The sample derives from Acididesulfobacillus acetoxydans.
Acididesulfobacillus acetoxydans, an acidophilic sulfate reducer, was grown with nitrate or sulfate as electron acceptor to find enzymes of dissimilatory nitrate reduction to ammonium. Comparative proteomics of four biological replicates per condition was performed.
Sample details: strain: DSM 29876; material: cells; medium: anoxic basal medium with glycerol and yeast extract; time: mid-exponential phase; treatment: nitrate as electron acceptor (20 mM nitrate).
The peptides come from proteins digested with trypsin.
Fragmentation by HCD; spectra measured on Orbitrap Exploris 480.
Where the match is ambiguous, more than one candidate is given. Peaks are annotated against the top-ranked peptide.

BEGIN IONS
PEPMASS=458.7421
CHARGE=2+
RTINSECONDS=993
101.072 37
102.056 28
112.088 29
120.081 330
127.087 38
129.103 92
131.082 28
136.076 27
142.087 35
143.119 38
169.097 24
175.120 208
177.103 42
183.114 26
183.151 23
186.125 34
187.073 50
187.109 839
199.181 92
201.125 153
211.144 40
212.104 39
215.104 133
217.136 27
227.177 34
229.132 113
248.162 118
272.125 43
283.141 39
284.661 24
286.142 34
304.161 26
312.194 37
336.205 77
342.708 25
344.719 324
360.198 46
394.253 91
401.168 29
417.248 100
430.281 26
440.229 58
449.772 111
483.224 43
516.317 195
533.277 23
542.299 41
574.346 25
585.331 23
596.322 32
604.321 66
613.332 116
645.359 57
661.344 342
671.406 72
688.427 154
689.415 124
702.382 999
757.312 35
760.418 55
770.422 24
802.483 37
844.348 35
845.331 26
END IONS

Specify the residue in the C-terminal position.
Arginine, written R.

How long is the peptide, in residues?
The peptide is 8 residues long.

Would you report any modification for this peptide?
No modification to report.

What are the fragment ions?
y1 +R 175.120; y2 +E 304.161; y3 +L 417.248; y4 +V 516.317; y5 +E 645.359; y6 +G 702.382; b2 +DV 215.104; b3 +G 272.125; b4 +E 401.168; a2 187.109; internal GE 187.073; internal VGE 286.142; immonium E 102.056; immonium R-NH3 112.088

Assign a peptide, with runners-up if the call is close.
DVGEVLER
Assignment confidence: 99%
Likely also present: GKDLQAVGFPNAR, 3+, precursor 458.25. Ions: b2 186.125; y3 360.198; b5 542.299; y5 604.321; b6 613.332; y6 661.344; y7 760.418